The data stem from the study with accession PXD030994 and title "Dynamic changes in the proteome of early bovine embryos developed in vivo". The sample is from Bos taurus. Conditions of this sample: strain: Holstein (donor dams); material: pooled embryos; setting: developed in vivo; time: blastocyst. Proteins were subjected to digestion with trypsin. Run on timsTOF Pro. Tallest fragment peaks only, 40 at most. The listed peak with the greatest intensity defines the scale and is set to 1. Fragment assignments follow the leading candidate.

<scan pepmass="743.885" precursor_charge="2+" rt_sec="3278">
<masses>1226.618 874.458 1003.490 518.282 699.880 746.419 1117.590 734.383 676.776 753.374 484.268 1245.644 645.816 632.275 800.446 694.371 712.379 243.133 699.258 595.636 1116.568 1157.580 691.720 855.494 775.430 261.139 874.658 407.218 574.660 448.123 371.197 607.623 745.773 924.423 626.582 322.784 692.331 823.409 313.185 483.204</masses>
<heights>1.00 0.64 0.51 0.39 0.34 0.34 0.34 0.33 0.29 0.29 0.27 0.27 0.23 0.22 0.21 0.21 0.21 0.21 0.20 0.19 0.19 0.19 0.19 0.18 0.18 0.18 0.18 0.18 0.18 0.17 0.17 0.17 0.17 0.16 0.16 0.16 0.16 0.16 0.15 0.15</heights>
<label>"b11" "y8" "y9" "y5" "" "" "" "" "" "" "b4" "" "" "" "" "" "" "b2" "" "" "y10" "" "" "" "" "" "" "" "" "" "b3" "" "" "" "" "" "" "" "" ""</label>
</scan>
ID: LEQLEELNLSGNK
Certainty: 0.90
Mods: none | Molecular formula: C63H107N17O24 | Backbone bonds with an ion: 6 of 12 | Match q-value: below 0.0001 | Organism: Bos taurus | Measured neutral mass: 1485.755 Da